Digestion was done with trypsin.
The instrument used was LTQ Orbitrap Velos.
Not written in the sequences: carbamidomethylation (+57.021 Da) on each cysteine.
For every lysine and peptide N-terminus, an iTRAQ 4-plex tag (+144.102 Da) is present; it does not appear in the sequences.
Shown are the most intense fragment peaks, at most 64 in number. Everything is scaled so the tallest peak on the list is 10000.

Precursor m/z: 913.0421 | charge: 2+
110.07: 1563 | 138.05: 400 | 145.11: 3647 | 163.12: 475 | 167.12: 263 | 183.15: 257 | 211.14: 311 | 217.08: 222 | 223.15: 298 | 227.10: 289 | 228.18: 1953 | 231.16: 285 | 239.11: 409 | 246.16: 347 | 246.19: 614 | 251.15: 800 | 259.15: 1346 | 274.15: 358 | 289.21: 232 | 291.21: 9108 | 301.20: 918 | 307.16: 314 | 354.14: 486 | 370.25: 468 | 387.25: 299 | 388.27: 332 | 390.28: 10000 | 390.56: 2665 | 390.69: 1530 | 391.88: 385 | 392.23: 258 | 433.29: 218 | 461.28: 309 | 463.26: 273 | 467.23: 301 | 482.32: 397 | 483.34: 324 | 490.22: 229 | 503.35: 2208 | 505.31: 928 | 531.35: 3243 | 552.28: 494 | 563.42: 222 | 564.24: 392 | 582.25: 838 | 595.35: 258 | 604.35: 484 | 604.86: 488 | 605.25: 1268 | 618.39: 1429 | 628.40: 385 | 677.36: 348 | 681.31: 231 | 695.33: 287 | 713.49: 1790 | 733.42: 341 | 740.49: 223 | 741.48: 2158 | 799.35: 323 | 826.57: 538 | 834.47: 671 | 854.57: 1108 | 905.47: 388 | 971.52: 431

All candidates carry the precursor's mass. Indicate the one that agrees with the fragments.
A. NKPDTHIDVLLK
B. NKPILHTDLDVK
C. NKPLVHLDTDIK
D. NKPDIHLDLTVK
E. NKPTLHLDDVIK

B
How many b and y ions does each candidate match? 4 for A, 13 for B, 5 for C, 5 for D and 8 for E.

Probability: 99%
Interpreted peaks: 110.07 [imm(H)], 145.11 [intact tag], 183.15 [internal PI-CO], 211.14 [internal PI], 217.08 [internal TD], 223.15 [internal LH-CO], 231.16 [a1], 239.11 [internal HT], 251.15 [internal LH], 259.15 [b1], 291.21 [y1], 354.14 [internal HTD], 370.25 [internal KP], 390.28 [y2], 461.28 [internal PILH], 467.23 [internal LHTD], 483.34 [internal KPI], 503.35 [a2], 505.31 [y3], 531.35 [b2], 595.35 [b8-H2O²⁺], 604.35 [b8²⁺], 604.86 [b8²⁺ isotope], 618.39 [y4], 628.40 [b3], 677.36 [internal PILHTD], 713.49 [a4], 733.42 [y5], 741.48 [b4], 826.57 [a5], 834.47 [y6], 854.57 [b5], 971.52 [y7]